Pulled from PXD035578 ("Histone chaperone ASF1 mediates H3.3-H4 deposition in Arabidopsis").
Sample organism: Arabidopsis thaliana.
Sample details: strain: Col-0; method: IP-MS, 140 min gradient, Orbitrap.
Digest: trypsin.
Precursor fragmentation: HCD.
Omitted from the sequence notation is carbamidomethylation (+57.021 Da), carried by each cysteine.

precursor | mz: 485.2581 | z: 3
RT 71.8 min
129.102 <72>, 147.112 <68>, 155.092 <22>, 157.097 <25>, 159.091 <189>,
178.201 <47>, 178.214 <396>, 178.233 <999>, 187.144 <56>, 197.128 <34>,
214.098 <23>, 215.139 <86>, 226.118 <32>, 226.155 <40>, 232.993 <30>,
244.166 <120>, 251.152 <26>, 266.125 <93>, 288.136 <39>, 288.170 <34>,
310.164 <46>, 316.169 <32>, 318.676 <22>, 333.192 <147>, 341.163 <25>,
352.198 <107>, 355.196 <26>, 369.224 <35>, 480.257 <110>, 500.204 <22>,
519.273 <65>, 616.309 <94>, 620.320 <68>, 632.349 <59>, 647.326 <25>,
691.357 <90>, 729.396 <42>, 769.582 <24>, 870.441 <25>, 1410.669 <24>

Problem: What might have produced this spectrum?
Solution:
- TLHQPSVATWWK (secure, 99%)

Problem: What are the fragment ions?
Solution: y1-H2O at 129.102, y1 at 147.112, imm(W) at 159.091, a2 at 187.144, b2-H2O at 197.128, b2 at 215.139, y2-NH3 at 316.169, y2 at 333.192, b3 at 352.198, PSVA internal at 355.196, b4 at 480.257, y3 at 519.273, y4 at 620.320, y5 at 691.357

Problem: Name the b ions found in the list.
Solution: b2, b3 and b4.

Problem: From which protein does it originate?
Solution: Protein EXORDIUM (EXO, Q9ZPE7), residues 81 to 92; the same sequence is also encoded elsewhere (other genes: 2).

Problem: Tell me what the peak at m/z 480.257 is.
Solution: The peak at m/z 480.257 is the ion b4, which here means the first 4 residues (TLHQ), charge 1+.